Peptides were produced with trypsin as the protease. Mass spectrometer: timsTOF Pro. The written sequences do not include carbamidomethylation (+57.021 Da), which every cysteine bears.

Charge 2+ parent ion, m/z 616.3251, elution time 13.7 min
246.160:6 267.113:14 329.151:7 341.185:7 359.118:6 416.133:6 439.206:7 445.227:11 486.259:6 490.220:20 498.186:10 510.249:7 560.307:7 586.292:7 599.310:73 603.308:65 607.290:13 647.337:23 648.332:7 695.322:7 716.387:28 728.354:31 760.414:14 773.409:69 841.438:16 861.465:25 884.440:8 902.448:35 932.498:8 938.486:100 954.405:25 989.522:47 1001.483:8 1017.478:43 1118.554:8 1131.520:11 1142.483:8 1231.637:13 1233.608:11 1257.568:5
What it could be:
* LEGATLSDGQLK	secure
Mods: none | Calculated monoisotopic mass: 1230.6456 Da | Precursor error: -8.1 ppm | Explained intensity: 17% | Precursor neutral mass: 1230.636 Da | Peptide ends: one end was not made by the enzyme | Stretches of unproven order: D8-K12
Annotated peaks: 989.52 is y10, 861.47 is y8, 647.34 is y6, 760.41 is y7, 1118.55 is y11, 932.50 is y9, 560.31 is y5, 486.26 is y10-H2O++